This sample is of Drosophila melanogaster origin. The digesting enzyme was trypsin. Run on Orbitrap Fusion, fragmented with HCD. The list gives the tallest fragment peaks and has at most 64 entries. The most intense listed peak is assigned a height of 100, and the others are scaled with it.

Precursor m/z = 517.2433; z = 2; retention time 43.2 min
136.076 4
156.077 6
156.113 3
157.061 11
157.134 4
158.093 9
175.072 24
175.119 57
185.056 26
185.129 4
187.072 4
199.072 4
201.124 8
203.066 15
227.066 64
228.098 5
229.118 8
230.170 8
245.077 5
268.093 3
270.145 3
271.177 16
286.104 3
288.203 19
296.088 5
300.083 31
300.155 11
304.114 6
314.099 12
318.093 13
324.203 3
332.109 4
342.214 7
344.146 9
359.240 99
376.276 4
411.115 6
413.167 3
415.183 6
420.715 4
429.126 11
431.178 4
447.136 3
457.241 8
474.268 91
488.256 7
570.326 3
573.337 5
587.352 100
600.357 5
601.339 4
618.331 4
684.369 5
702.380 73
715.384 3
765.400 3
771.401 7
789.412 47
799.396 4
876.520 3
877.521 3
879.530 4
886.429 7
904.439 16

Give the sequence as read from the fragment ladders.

The precursor m/z of 517.2433 at charge 2+ translates to a neutral mass of 1032.472 Da.

y series, reading in from the C-terminus, initial value water plus a proton (19.018):
y1 175.119: +156.101 = R
y2 288.203: +113.084 = L/I
y3 359.240: +71.037 = A
y4 474.268: +115.028 = D
y5 587.352: +113.084 = L/I
y6 702.380: +115.028 = D
y7 789.412: +87.032 = S
y8 904.439: +115.027 = D
Step from the last y ion to MH+: 129.04 = a mass that would fit E

b ions in order from the N-terminus, measured from a proton (1.007):
b2 245.077: +244.070 = possibly D + E, or M(+15.99) + P
b3 332.109: +87.032 = S
b4 447.136: +115.027 = D

Result: [gap 129.04]DSDLDALR, incomplete where a mass is shown. Each L may be isoleucine.

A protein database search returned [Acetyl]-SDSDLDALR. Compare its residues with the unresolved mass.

[Acetyl]-S weighs 129.043, for the gap of 129.04.
Total: 1032.472 Da calculated, 1032.472 Da from the precursor.

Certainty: high
Annotated peaks:
- y1, 175.12
- y2, 288.20
- y3, 359.24
- y4, 474.27
- y5, 587.35
- y6, 702.38
- y7, 789.41
- y8, 904.44
- b2, 245.08
- b3, 332.11
- b4, 447.14
- y1-NH3, 158.09
- y2-NH3, 271.18
- y3-NH3, 342.21
- y4-NH3, 457.24
- y5-NH3, 570.33
- y6-H2O, 684.37
- y7-H2O, 771.40
- y8-H2O, 886.43
- b2-H2O, 227.07
- b3-H2O, 314.10
- b4-H2O, 429.13
- a3, 304.11
- internal AL-CO, 157.13
- internal DS-CO, 175.07
- internal DS-H2O, 185.06
- internal AL, 185.13
- internal DA, 187.07
- internal DL-CO, 201.12
- internal DS, 203.07
- internal DL, 229.12
- internal DSD-H2O, 300.08
- internal LDA, 300.16
- internal DSD, 318.09
- internal DLD, 344.15
- internal DLDA, 415.18
- internal DSDL, 431.18